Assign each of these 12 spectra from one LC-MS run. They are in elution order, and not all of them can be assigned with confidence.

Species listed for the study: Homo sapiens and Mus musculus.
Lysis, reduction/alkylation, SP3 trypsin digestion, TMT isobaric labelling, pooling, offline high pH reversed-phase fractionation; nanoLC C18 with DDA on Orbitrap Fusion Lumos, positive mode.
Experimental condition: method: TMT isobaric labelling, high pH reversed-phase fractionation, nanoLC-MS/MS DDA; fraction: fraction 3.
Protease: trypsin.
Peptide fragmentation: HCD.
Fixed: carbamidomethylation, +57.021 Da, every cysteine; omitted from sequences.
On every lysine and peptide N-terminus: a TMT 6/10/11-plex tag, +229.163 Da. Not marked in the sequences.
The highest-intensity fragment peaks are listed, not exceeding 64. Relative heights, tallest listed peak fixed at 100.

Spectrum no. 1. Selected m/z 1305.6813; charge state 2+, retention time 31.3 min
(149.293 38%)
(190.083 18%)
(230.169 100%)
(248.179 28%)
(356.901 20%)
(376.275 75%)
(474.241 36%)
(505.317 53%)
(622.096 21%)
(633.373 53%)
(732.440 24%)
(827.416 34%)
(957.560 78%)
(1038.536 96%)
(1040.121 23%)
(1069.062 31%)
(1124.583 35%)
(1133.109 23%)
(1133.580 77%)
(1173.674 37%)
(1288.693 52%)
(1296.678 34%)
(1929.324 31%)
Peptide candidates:
1. DEPVRPDQETQQPQVQEK as its M+1 isotope: weak
2. DEPVRPDQETQ(+0.98)QPQVQEK: very weak
3. DEPVRPDQ(+0.98)ETQQPQVQEK: very weak
4. DEPVRPDQETQQ(+0.98)PQVQEK: very weak
Measured neutral mass: 2609.348 Da (M+1 peak)
Fragment ions for the leading candidate: 230.169 intact tag | 1038.536 b(7) | 957.560 y(6) | 376.275 y(1) | 633.373 y(3) | 505.317 y(2) | 474.241 b(2) | 1124.583 y(17)-NH3^2+ | 1296.678 prec-NH3^2+ | 732.440 y(4) | 1133.109 y(17)^2+

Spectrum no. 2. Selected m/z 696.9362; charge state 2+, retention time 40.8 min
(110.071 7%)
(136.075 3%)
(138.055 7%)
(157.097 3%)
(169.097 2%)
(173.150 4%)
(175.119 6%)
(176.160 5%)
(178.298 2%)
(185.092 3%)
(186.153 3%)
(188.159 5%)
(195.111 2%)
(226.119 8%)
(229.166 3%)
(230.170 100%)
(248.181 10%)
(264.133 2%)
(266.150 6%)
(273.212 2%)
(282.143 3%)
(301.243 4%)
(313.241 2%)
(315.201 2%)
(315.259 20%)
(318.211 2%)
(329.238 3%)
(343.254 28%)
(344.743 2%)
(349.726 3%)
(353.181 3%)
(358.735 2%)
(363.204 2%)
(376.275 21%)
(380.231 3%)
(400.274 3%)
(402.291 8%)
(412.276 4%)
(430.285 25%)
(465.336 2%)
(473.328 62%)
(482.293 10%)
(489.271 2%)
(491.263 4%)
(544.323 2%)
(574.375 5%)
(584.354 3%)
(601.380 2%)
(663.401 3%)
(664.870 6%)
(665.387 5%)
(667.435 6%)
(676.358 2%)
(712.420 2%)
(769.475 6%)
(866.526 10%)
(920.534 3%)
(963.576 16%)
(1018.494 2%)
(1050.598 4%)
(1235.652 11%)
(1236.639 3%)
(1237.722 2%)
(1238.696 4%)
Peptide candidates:
1. ISPPAPQPK: very strong
Monoisotopic mass: 1391.8542 Da; Precursor mass error: +2.6 ppm; Intensity explained: 72%; Species: Mus musculus; Measured neutral mass: 1391.858 Da; Residues whose order the peaks leave open: none
Fragment ions: 230.170 intact tag | 473.328 y(2) | 343.254 b(1) | 430.285 b(2) | 376.275 y(1) | 315.259 a(1) | 963.576 y(7) | 482.293 y(7)^2+ | 866.526 y(6) | 402.291 a(2) | 226.119 internal-PQ | 266.150 internal-PPA | 769.475 y(5) | 1050.598 y(8) | 412.276 b(2)-H2O | 491.263 internal-PPAPQ | 920.534 b(7) | 185.092 internal-SP | 157.097 internal-SP-CO | 349.726 y(4)^2+ | 353.181 internal-SPPA | 584.354 y(3)-NH3 | 282.143 internal-SPP | 601.380 y(3) | 195.111 internal-PP | 169.097 internal-PA | 264.133 internal-SPP-H2O | 363.204 internal-PPAP

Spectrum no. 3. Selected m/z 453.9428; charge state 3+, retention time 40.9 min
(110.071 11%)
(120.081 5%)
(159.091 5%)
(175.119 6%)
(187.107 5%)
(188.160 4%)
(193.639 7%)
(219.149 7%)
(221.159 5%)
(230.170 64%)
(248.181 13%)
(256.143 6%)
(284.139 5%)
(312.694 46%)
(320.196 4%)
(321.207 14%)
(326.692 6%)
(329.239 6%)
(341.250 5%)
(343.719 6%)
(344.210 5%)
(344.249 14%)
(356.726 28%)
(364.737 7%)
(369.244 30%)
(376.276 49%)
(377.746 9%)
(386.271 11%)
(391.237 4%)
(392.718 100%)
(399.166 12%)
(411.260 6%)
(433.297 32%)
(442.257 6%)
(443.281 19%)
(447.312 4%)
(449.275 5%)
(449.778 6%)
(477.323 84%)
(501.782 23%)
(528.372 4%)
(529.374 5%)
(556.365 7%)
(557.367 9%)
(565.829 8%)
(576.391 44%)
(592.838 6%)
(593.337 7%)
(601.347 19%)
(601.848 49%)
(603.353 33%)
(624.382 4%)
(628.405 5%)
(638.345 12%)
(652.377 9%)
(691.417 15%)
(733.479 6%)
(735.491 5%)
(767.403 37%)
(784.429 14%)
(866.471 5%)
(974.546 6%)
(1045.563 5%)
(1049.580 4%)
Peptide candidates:
1. RPWDVTK: very strong
Monoisotopic mass: 1358.8076 Da; Precursor mass error: -0.8 ppm; Intensity explained: 47%; Measured neutral mass: 1358.807 Da; Residues whose order the peaks leave open: P2-W3
Fragment ions: 392.718 b(4)^2+ | 477.323 y(2) | 230.170 intact tag | 376.276 y(1) | 576.391 y(3) | 767.403 b(4)-NH3 | 691.417 y(4) | 784.429 b(4) | 399.166 internal-PWD | 386.271 b(1) | 652.377 b(3)-NH3 | 193.639 b(1)^2+ | 326.692 b(3)-NH3^2+ | 974.546 y(6) | 442.257 b(5)^2+ | 159.091 immonium W | 866.471 b(5)-NH3

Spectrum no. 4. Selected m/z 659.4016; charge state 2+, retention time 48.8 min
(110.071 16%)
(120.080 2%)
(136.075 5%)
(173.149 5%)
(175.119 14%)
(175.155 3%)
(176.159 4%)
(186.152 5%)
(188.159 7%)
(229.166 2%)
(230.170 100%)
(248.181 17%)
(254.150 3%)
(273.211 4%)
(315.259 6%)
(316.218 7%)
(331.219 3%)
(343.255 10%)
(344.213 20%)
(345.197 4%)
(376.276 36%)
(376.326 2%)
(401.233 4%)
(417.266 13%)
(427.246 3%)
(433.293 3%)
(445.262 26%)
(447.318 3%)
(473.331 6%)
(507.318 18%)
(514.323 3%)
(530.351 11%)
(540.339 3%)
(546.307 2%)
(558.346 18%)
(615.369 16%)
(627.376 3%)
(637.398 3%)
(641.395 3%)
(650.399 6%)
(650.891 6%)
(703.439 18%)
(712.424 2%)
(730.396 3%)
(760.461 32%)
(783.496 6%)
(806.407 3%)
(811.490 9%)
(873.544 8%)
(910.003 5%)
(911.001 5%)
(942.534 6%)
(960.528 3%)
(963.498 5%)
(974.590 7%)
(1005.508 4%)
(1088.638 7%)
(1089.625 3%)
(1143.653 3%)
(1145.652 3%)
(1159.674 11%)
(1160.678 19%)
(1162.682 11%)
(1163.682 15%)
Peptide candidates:
1. NTLGPVMK: very strong
Monoisotopic mass: 1316.7892 Da; Precursor mass error: -0.4 ppm; Intensity explained: 60%; Measured neutral mass: 1316.789 Da; Residues whose order the peaks leave open: none
Fragment ions: 230.170 intact tag | 376.276 y(1) | 760.461 y(5) | 445.262 b(2) | 344.213 b(1) | 703.439 y(4) | 558.346 b(3) | 507.318 y(2) | 615.369 b(4) | 417.266 a(2) | 530.351 a(3) | 811.490 b(6) | 873.544 y(6) | 974.590 y(7) | 316.218 a(1) | 783.496 a(6) | 650.891 prec-NH3^2+ | 942.534 b(7) | 650.399 prec-H2O^2+ | 254.150 internal-GPV | 540.339 b(3)-H2O | 712.424 b(5)

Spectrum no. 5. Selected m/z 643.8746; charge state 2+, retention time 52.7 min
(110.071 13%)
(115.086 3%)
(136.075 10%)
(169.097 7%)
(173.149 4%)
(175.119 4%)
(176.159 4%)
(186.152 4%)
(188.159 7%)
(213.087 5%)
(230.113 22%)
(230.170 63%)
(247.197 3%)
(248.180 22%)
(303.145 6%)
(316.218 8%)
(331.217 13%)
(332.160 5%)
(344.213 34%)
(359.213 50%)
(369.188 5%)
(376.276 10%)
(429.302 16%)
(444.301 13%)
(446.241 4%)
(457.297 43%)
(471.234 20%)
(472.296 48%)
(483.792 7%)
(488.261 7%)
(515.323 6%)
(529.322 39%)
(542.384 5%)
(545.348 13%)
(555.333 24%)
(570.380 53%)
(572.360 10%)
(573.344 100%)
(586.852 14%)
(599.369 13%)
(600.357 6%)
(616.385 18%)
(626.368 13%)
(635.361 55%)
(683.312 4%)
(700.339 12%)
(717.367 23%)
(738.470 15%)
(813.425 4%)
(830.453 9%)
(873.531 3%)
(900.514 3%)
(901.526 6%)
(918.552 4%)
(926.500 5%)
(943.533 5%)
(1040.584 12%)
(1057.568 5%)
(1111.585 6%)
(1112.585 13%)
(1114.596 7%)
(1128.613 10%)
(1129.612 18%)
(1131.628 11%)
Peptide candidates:
1. NLLPAYRPN: very strong
Monoisotopic mass: 1285.7346 Da; Precursor mass error: +0.1 ppm; Intensity explained: 45%; Measured neutral mass: 1285.735 Da; Residues whose order the peaks leave open: P4-A5, P8-N9
Fragment ions: 230.170 intact tag | 635.361 prec-NH3^2+ | 570.380 b(3) | 457.297 b(2) | 529.322 b(7)^2+ | 344.213 b(1) | 717.367 y(6) | 230.113 y(2) | 429.302 a(2) | 738.470 b(5) | 700.339 y(6)-NH3 | 136.075 immonium Y | 830.453 y(7) | 316.218 a(1) | 488.261 internal-PAYR | 901.526 b(6) | 542.384 a(3) | 943.533 y(8) | 213.087 y(2)-NH3 | 369.188 y(3)-NH3 | 332.160 internal-PAY | 926.500 y(8)-NH3 | 813.425 y(7)-NH3

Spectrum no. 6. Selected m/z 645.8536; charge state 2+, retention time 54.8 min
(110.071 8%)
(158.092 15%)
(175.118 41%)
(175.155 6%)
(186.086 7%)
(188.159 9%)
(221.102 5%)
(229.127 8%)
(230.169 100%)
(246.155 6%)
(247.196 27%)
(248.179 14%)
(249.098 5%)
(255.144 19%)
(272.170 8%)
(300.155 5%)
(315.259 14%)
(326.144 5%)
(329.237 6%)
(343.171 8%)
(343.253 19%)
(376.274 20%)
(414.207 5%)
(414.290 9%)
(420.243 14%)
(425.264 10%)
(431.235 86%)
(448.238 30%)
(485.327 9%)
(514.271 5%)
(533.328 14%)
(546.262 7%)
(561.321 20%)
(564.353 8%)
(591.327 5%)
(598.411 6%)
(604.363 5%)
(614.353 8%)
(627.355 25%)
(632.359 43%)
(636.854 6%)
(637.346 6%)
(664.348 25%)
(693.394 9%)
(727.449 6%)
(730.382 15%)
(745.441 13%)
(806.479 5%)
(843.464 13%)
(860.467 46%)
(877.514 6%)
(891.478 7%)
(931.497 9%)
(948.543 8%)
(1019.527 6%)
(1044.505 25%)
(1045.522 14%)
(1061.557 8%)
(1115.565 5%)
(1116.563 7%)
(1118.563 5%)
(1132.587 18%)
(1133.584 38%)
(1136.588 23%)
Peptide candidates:
1. W(+31.99)LAIDANAR: strong
Monoisotopic mass: 1289.6931 Da; Precursor mass error: -0.3 ppm; Intensity explained: 53%; Measured neutral mass: 1289.693 Da; Residues whose order the peaks leave open: none
Fragment ions: 230.169 intact tag | 431.235 y(4) | 860.467 b(5) | 632.359 b(3) | 175.118 y(1) | 448.238 b(1) | 561.321 b(2) | 730.382 y(7) | 158.092 y(1)-NH3 | 420.243 a(1) | 533.328 a(2) | 745.441 b(4) | 843.464 y(8) | 931.497 b(6) | 229.127 y(2)-NH3 | 614.353 b(3)-H2O | 343.171 y(3)-NH3 | 186.086 internal-AN | 546.262 y(5) | 246.155 y(2) | 604.363 a(3) | 414.207 y(4)-NH3 | 300.155 internal-AID

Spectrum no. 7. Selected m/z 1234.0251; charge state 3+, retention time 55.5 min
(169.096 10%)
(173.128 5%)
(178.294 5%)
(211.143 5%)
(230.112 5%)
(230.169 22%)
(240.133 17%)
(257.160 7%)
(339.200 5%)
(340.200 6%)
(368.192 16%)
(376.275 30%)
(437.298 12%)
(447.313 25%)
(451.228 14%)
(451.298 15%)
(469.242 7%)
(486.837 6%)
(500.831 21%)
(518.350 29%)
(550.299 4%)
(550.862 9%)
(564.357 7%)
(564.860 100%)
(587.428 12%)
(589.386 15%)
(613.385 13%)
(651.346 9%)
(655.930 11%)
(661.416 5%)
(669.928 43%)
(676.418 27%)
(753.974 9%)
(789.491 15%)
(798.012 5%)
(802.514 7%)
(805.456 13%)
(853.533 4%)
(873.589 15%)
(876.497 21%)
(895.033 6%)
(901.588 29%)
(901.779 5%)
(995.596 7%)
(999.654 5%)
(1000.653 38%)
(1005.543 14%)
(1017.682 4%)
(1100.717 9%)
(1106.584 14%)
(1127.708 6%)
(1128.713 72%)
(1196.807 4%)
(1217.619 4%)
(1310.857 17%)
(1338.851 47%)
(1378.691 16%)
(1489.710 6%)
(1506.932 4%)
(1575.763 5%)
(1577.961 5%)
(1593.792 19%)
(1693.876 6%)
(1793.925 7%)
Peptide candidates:
1. KGTGVVQPLPAAQTVTVSQGSQTEAESAAAK as its M+1 isotope: very strong
Monoisotopic mass: 3698.0459 Da; Intensity explained: 85%; Measured neutral mass: 3699.053 Da (M+1 peak); Residues whose order the peaks leave open: G2-G4, P10-A11, Q13-V15, T16-V17, S18-Q19, G20-Q22
Fragment ions: 564.860 b(7)^2+ | 1128.713 b(7) | 1338.851 b(9) | 669.928 b(9)^2+ | 1000.653 b(6) | 376.275 y(1) | 518.350 y(3) | 901.588 b(5) | 676.418 y(5) | 447.313 y(2) | 230.169 intact tag | 876.497 y(7) | 500.831 b(6)^2+ | 1593.792 y(14) | 1310.857 a(9) | 240.133 internal-PAA | 1378.691 y(12) | 368.192 internal-PAAQ | 589.386 y(4) | 873.589 a(5) | 451.298 b(5)^2+ | 789.491 b(12)^2+ | 1005.543 y(8) | 1106.584 y(9) | 613.385 b(8)^2+ | 805.456 y(6) | 587.428 b(1) | 169.096 internal-PA | 753.974 b(11)^2+ | 1100.717 a(7) | 469.242 internal-PAAQT | 995.596 b(16)-NH3^2+ | 1793.925 y(16) | 802.514 b(4) | 895.033 b(14)-H2O^2+ | 1577.961 b(12) | 211.143 internal-PL | 1575.763 y(14)-H2O | 230.112 internal-QT | 339.200 internal-QPL | 661.416 b(9)-NH3^2+ | 1217.619 y(10)-NH3 | 1506.932 b(11)

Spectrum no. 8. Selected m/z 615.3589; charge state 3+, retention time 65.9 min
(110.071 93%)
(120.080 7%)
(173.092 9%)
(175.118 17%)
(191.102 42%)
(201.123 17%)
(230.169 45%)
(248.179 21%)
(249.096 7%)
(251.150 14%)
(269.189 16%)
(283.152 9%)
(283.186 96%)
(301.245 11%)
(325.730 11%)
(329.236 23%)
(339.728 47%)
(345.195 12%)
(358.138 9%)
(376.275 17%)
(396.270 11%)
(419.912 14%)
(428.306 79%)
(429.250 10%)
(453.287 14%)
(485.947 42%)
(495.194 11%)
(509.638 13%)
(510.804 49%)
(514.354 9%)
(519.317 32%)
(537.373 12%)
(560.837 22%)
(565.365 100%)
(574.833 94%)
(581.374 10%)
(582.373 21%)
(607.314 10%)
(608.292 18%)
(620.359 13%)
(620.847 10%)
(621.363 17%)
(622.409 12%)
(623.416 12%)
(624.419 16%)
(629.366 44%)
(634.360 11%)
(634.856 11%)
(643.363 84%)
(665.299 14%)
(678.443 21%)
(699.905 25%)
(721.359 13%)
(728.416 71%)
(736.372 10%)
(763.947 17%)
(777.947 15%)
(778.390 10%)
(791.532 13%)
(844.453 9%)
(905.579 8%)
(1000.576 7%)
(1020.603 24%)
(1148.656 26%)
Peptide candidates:
1. VVHLLNDQHLGVVTA: very strong
Monoisotopic mass: 1843.0519 Da; Precursor mass error: +1.6 ppm; Intensity explained: 67%; Measured neutral mass: 1843.055 Da; Residues whose order the peaks leave open: T14-A15
Fragment ions: 565.365 b(3) | 283.186 b(3)^2+ | 574.833 b(8)^2+ | 110.071 immonium H | 643.363 b(9)^2+ | 428.306 b(2) | 728.416 b(11)^2+ | 510.804 b(7)^2+ | 339.728 b(4)^2+ | 230.169 intact tag | 191.102 y(2) | 1148.656 b(8) | 699.905 b(10)^2+ | 1020.603 b(7) | 329.236 b(1) | 678.443 b(4) | 201.123 internal-VT | 777.947 b(12)^2+ | 251.150 internal-HL | 453.287 b(6)^2+ | 791.532 b(5) | 537.373 a(3) | 396.270 b(5)^2+ | 634.856 b(9)-NH3^2+ | 634.360 b(9)-H2O^2+ | 301.245 a(1) | 495.194 internal-NDQH | 173.092 y(2)-H2O | 358.138 internal-NDQ | 905.579 b(6)

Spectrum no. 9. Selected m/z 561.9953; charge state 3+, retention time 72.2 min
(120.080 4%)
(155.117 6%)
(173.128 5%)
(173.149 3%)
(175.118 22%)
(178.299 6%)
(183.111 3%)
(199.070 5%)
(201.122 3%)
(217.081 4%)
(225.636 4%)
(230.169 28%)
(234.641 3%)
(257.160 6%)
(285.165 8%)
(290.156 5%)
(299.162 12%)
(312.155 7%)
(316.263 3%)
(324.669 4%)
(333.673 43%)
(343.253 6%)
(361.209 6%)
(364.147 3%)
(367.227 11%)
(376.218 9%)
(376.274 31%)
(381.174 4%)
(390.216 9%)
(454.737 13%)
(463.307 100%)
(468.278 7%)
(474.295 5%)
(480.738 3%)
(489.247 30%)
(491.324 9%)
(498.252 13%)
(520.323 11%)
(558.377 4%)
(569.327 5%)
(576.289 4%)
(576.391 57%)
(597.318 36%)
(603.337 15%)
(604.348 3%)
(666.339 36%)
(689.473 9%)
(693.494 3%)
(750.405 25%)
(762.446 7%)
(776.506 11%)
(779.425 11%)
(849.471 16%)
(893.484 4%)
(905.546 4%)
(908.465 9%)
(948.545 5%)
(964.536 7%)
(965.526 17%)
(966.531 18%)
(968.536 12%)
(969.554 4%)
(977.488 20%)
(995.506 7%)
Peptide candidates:
1. HTES(-18.01)LESLLSK: strong
Monoisotopic mass: 1682.9609 Da; Precursor mass error: +1.9 ppm; Intensity explained: 69%; Species: Mus musculus; Measured neutral mass: 1682.964 Da; Residues whose order the peaks leave open: none
Fragment ions: 463.307 y(2) | 576.391 y(3) | 333.673 b(4)^2+ | 597.318 b(3) | 666.339 b(4) | 376.274 y(1) | 489.247 b(7)-H2O^2+ | 230.169 intact tag | 977.488 b(7)-H2O | 454.737 b(6)^2+ | 498.252 b(7)^2+ | 299.162 b(3)^2+ | 779.425 b(5) | 776.506 y(5) | 367.227 b(1) | 390.216 b(5)^2+ | 689.473 y(4) | 908.465 b(6) | 995.506 b(7) | 312.155 internal-ES(-18.01)L | 468.278 b(2) | 155.117 internal-S(-18.01)L-CO | 290.156 b(3)-H2O^2+ | 569.327 a(3) | 199.070 internal-ES(-18.01) | 173.128 internal-SL-CO | 225.636 b(2)-H2O^2+ | 217.081 internal-ES | 324.669 b(4)-H2O^2+ | 558.377 y(3)-H2O | 905.546 y(6) | 201.122 internal-SL | 183.111 internal-S(-18.01)L | 234.641 b(2)^2+

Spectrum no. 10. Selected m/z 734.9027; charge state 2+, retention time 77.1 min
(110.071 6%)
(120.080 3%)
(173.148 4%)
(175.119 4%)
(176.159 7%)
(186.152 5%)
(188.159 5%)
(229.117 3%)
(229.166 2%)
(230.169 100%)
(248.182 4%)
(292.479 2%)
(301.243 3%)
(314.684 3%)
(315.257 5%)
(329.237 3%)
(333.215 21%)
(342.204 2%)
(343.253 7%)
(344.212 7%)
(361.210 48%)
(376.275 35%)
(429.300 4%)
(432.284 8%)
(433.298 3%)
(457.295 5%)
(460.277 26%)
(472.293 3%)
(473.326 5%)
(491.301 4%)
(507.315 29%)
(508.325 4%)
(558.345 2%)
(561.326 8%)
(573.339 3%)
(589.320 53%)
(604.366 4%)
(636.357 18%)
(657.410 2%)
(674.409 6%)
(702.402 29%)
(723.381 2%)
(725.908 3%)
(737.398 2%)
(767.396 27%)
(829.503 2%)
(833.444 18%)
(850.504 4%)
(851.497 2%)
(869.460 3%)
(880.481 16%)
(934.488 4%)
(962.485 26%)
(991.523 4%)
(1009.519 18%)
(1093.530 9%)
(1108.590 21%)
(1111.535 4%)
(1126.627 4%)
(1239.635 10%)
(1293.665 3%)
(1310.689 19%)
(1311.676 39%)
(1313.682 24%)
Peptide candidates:
1. MVEIMEMK: very strong
Monoisotopic mass: 1467.7905 Da; Precursor mass error: +0.2 ppm; Intensity explained: 69%; Measured neutral mass: 1467.791 Da; Residues whose order the peaks leave open: none
Fragment ions: 230.169 intact tag | 589.320 b(3) | 361.210 b(1) | 376.275 y(1) | 507.315 y(2) | 702.402 b(4) | 767.396 y(4) | 962.485 b(6) | 460.277 b(2) | 1108.590 y(7) | 333.215 a(1) | 833.444 b(5) | 636.357 y(3) | 1009.519 y(6) | 880.481 y(5) | 1093.530 b(7) | 561.326 a(3) | 432.284 a(2) | 674.409 a(4) | 934.488 a(6) | 229.117 internal-VE

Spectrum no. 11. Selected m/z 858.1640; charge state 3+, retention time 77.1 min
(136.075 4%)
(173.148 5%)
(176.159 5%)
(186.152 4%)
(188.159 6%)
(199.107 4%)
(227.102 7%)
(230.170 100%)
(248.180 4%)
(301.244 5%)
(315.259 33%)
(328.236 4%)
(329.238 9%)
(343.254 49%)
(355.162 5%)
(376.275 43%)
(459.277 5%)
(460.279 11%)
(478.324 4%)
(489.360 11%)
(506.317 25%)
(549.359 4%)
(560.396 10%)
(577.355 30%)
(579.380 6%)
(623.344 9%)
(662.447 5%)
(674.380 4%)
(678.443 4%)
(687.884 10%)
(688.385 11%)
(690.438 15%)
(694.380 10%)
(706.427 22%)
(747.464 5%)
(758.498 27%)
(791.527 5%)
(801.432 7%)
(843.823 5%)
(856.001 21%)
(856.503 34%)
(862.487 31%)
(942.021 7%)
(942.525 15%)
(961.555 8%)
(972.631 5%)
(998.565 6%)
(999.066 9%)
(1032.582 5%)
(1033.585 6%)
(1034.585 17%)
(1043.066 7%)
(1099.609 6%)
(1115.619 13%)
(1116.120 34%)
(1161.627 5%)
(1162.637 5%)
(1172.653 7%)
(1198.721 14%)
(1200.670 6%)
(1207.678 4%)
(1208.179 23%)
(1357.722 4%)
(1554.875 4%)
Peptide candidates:
1. IYAIGDVAEGRPELTPTAIK: very strong
Monoisotopic mass: 2571.4678 Da; Precursor mass error: +0.9 ppm; Intensity explained: 76%; Species: Mus musculus; Measured neutral mass: 2571.470 Da; Residues whose order the peaks leave open: A8-E9, G10-R11, P12-E13, L14-T15, P16-T17
Fragment ions: 230.170 intact tag | 343.254 b(1) | 376.275 y(1) | 1116.120 y(19)^2+ iso1 | 856.503 y(14)^2+ iso1 | 315.259 a(1) | 862.487 b(6) | 577.355 b(3) | 758.498 y(5) | 506.317 b(2) | 706.427 y(11)^2+ | 856.001 y(14)^2+ | 690.438 b(4) | 942.525 y(16)^2+ iso1 | 1198.721 y(9) | 1115.619 y(19)^2+ | 489.360 y(2) | 688.385 b(11)^2+ iso1 | 560.396 y(3) | 687.884 b(11)^2+ | 999.066 y(17)^2+ iso1 | 961.555 b(7) | 942.021 y(16)^2+ | 227.102 internal-PE | 998.565 y(17)^2+ | 1162.637 b(9) iso1 | 1161.627 b(9) | 747.464 b(5) | 972.631 y(7) | 662.447 a(4) | 199.107 internal-TP | 1357.722 b(11)-NH3 | 549.359 a(3) | 478.324 a(2) | 136.075 immonium Y

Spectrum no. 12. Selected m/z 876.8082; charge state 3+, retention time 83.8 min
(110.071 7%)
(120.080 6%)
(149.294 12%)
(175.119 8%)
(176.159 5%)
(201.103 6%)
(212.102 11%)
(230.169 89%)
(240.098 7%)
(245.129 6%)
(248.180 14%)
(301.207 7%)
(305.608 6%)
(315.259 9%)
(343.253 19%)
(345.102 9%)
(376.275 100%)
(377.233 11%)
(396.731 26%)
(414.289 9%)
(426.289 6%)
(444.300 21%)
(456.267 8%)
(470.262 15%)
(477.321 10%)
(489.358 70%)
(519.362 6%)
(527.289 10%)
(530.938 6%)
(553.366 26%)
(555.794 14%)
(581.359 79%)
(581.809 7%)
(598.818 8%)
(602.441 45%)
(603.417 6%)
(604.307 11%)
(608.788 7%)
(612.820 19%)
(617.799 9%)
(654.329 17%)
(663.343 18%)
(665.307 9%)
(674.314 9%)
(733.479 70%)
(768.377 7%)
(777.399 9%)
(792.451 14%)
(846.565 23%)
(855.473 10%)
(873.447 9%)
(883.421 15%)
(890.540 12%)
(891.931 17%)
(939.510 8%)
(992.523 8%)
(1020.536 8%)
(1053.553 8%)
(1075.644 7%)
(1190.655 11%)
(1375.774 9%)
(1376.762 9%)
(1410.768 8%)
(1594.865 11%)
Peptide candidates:
1. ITHPNFNGNTLDNDIMLIK: very strong
Monoisotopic mass: 2627.4147 Da; Precursor mass error: -4.5 ppm; Intensity explained: 76%; Species: Sus scrofa; Measured neutral mass: 2627.403 Da; Residues whose order the peaks leave open: P4-N5, N13-D14
Fragment ions: 376.275 y(1) | 230.169 intact tag | 581.359 b(3) | 489.358 y(2) | 733.479 y(4) | 602.441 y(3) | 553.366 a(3) | 396.731 b(5)^2+ | 846.565 y(5) | 444.300 b(2) | 612.820 b(9)^2+ | 343.253 b(1) | 663.343 b(10)^2+ | 891.931 b(14)^2+ | 654.329 b(10)-H2O^2+ | 470.262 b(6)^2+ | 883.421 b(14)-NH3^2+ | 792.451 b(5) | 555.794 b(8)^2+ | 212.102 internal-PN | 1190.655 y(8) | 604.307 b(9)-NH3^2+ | 527.289 b(7)^2+ | 315.259 a(1) | 777.399 b(12)^2+ | 345.102 internal-DND | 939.510 b(6) | 1053.553 b(7) | 1075.644 y(7) | 110.071 immonium H | 245.129 internal-IM | 426.289 b(2)-H2O | 120.080 immonium F